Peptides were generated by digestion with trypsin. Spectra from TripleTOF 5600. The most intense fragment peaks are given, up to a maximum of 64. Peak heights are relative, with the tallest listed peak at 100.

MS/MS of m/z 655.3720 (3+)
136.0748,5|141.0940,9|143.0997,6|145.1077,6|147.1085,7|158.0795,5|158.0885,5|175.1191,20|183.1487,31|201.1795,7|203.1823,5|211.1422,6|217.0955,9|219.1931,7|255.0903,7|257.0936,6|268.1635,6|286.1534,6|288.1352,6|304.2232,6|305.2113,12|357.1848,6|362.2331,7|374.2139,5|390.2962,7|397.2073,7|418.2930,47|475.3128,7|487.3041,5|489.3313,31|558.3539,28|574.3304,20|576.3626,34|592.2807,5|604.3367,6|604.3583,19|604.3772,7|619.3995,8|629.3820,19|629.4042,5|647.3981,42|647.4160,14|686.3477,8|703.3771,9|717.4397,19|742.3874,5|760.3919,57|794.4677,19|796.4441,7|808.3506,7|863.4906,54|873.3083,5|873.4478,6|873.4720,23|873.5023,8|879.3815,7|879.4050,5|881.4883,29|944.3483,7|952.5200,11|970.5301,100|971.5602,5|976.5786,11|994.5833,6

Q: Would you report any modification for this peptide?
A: Yes. To report: an iTRAQ 8-plex tag on the N-terminus.

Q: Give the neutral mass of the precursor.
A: Neutral mass: 1963.094 Da; formula: (m/z − 1.00728) × 3.

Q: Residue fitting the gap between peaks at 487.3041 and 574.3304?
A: It works out to 87.0263, which fits serine (S) (residue mass 87.0320).

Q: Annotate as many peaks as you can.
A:
970.53 y9
760.39 y7
863.49 b6-H2O
418.29 b1
647.40 b4
576.36 b3
489.33 b2
183.15 int(LP-CO)
881.49 b6
558.35 b3-H2O
873.47 y8
574.33 y5
175.12 y1
629.38 b4-H2O
794.47 b5
305.21 whole tag
952.52 y9-H2O
976.58 b7-H2O
703.38 y6
686.35 y6-NH3
397.21 int(PIGE)
390.30 a1
268.16 int(PIG)
286.15 y2-NH3
211.14 int(LP)
994.58 b7
357.18 y3-NH3
487.30 y4
742.39 y7-H2O
374.21 y3

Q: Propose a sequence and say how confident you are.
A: [+304.2054]-LASAFSLPIGESLAQR
ID confidence: 0.99

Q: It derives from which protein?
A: Small ribosomal subunit protein mS39 (Ptcd3, Q14C51), residues 633 to 648.